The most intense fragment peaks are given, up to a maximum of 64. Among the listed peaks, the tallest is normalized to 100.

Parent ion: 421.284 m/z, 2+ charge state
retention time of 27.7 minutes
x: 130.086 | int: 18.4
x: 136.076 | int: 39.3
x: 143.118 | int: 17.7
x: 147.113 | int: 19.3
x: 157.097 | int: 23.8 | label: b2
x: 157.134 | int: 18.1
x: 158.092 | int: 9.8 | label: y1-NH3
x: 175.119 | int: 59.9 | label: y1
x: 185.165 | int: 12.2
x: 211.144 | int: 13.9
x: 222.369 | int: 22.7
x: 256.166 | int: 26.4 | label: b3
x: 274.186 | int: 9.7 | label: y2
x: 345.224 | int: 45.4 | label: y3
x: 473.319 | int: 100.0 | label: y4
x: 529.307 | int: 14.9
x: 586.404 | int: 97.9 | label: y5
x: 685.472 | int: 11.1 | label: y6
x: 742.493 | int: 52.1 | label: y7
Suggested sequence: VGVIKAVR
Probability: 0.99
Chemical formula: C38H72N12O9; Measured neutral mass: 840.553 Da; Residues whose order the peaks leave open: none

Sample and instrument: Proteolytic enzyme: trypsin. Data acquired on Q Exactive.